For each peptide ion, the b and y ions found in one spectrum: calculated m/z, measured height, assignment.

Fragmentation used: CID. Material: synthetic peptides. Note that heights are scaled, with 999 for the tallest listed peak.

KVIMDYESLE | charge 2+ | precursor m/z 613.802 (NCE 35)
(228.171, 40) <b2+>
(261.145, 170) <y2+>
(341.255, 210) <b3+>
(348.177, 100) <y3+>
(375.696, 10) <b6++>
(440.218, 20) <b7++>
(472.295, 230) <b4+>
(477.219, 140) <y4+>
(483.734, 160) <b8++>
(540.276, 549) <b9++>
(587.322, 280) <b5+>
(640.282, 190) <y5+>
(750.385, 260) <b6+>
(755.309, 160) <y6+>
(879.428, 360) <b7+>
(886.350, 280) <y7+>
(966.460, 599) <b8+>
(999.434, 60) <y8+>
(1079.544, 999) <b9+>
(1098.502, 20) <y9+>

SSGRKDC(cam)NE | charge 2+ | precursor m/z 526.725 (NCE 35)
(175.071, 77) <b2+>
(258.648, 38) <b5++>
(262.103, 115) <y2+>
(316.162, 19) <b6++>
(388.194, 269) <b4+>
(396.177, 173) <b7++>
(411.182, 115) <y6++>
(422.134, 596) <y3+>
(439.693, 442) <y7++>
(453.198, 999) <b8++>
(483.209, 365) <y8++>
(516.289, 442) <b5+>
(537.161, 38) <y4+>
(631.316, 807) <b6+>
(665.256, 115) <y5+>
(791.346, 135) <b7+>
(878.378, 77) <y7+>
(905.389, 38) <b8+>

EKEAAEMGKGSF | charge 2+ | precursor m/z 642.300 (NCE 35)
(253.118, 68) <y2+>
(258.145, 152) <b2+>
(310.140, 68) <y3+>
(329.656, 68) <b6++>
(378.173, 34) <y7++>
(387.187, 237) <b3+>
(395.176, 17) <b7++>
(413.692, 34) <y8++>
(423.687, 51) <b8++>
(438.235, 152) <y4+>
(458.225, 135) <b4+>
(487.734, 17) <b9++>
(495.256, 660) <y5+>
(513.732, 68) <y10++>
(516.245, 119) <b10++>
(529.262, 169) <b5+>
(559.761, 999) <b11++>
(577.779, 762) <y11++>
(626.297, 982) <y6+>
(658.304, 152) <b6+>
(755.339, 660) <y7+>
(789.345, 220) <b7+>
(826.376, 728) <y8+>
(846.366, 68) <b8+>
(897.413, 813) <y9+>
(974.461, 305) <b9+>
(1026.456, 999) <y10+>
(1031.483, 135) <b10+>
(1118.515, 102) <b11+>

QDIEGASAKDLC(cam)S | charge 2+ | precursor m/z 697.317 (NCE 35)
(244.093, 90) <b2+>
(266.081, 340) <y2+>
(357.177, 220) <b3+>
(379.165, 60) <y3+>
(390.681, 10) <y7++>
(426.200, 30) <y8++>
(450.725, 20) <b9++>
(486.219, 310) <b4+>
(494.192, 70) <y4+>
(508.238, 80) <b10++>
(519.232, 40) <y10++>
(543.241, 60) <b5+>
(564.780, 250) <b11++>
(575.774, 100) <y11++>
(614.278, 300) <b6+>
(622.286, 420) <y5+>
(633.288, 110) <y12++>
(644.796, 809) <b12++>
(701.310, 20) <b7+>
(772.347, 190) <b8+>
(780.356, 999) <y7+>
(851.393, 190) <y8+>
(900.442, 110) <b9+>
(908.414, 839) <y9+>
(1015.469, 120) <b10+>
(1037.457, 460) <y10+>
(1128.553, 719) <b11+>
(1150.541, 170) <y11+>

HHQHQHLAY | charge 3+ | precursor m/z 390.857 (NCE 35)
(182.081, 210) <y1+>
(253.118, 70) <y2+>
(270.625, 10) <b4++>
(275.125, 20) <b2+>
(384.693, 100) <y6++>
(403.184, 160) <b3+>
(448.722, 20) <y7++>
(459.726, 330) <b7++>
(495.244, 999) <b8++>
(517.252, 40) <y8++>
(668.301, 10) <b5+>

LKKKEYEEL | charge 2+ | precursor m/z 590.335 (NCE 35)
(261.145, 62) <y2+>
(390.187, 47) <y3+>
(460.266, 125) <b7++>
(469.745, 390) <y7++>
(524.787, 999) <b8++>
(533.793, 281) <y8++>
(553.250, 94) <y4+>
(627.419, 62) <b5+>
(682.293, 62) <y5+>
(790.482, 47) <b6+>
(810.388, 109) <y6+>
(919.525, 125) <b7+>
(938.483, 47) <y7+>

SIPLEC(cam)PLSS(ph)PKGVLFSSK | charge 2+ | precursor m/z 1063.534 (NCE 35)
(321.177, 20) <y3+>
(468.245, 40) <y4+>
(540.303, 10) <b5+>
(581.329, 30) <y5+>
(665.344, 20) <y12++>
(700.333, 20) <b6+>
(723.839, 10) <b13++>
(737.419, 60) <y7+>
(793.886, 40) <y14++>
(797.386, 20) <b7+>
(858.407, 20) <y15++>
(910.470, 10) <b8+>
(914.949, 230) <y16++>
(962.567, 220) <y9+>
(963.476, 999) <y17++>
(997.502, 50) <b9+>
(1129.565, 50) <y10+>
(1164.501, 10) <b10+>
(1216.597, 20) <y11+>
(1329.681, 20) <y12+>
(1389.648, 10) <b12+>
(1426.734, 110) <y13+>
(1545.738, 10) <b14+>
(1586.765, 30) <y14+>